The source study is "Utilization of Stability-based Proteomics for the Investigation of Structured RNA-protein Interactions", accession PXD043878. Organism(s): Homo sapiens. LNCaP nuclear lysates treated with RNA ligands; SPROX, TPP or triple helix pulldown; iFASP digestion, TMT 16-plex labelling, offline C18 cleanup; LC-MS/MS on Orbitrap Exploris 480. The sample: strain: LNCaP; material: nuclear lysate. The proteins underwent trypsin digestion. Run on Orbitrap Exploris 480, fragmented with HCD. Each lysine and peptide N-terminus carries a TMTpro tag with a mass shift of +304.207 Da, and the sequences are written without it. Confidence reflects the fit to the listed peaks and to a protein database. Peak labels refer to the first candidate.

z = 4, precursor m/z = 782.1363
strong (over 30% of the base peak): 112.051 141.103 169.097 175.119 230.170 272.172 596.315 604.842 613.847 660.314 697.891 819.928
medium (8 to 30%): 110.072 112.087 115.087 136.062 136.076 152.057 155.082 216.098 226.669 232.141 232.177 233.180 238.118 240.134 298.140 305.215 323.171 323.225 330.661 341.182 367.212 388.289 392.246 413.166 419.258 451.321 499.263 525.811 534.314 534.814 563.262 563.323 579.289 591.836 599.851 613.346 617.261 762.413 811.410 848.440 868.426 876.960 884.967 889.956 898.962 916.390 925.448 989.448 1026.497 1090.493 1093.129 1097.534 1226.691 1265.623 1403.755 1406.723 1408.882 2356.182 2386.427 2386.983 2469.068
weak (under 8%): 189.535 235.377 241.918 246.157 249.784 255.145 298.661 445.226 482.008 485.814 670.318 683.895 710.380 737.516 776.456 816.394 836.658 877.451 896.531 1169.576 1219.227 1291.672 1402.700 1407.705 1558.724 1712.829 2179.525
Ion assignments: 112.087 (R-NH3 immonium); 175.119 (y1); 216.098 (internal-TGG); 232.141 (y2); 240.134 (internal-PAA); 298.140 (internal-PAE); 298.661 (y6-CH4SO(2+)); 305.215 (cleaved tag); 323.171 (internal-QPP); 330.661 (y6(2+)); 341.182 (internal-TPAA); 413.166 (internal-PAED); 499.263 (y5-CH4SO); 525.811 (b4-H2O(2+)); 534.814 (b4(2+)); 563.262 (y5); 563.323 (b5(2+)); 596.315 (y6-CH4SO); 604.842 (b6-H2O(2+)); 613.847 (b6(2+)); 660.314 (y6); 697.891 (b8(2+)); 737.516 (b1); 762.413 (b9(2+)); 811.410 (b10-NH3(2+)); 819.928 (b10(2+)); 848.440 (b11(2+)); 868.426 (y9-CH4SO); 889.956 (b12-H2O(2+)); 898.962 (b12(2+)); 925.448 (y10-CH4SO); 989.448 (y10); 1026.497 (y11-CH4SO); 1090.493 (y11); 1097.534 (y12-CH4SO); 1226.691 (b6); 1265.623 (y14-CH4SO)
Peptide: KSEDGTPAEDGTPAATGGSQPPSM(ox)GR
Estimated probability: 99%
Elemental formula: C116[13C]14H211N33[15N]4O49S | Theoretical neutral mass: 3124.5228 Da | Error: -2.1 ppm | Cleavages seen: 15 of 25 | Source protein: Myb-binding protein 1A (MYBBP1A, Q9BQG0) | Protein positions: 1185-1210 | Taxon: Homo sapiens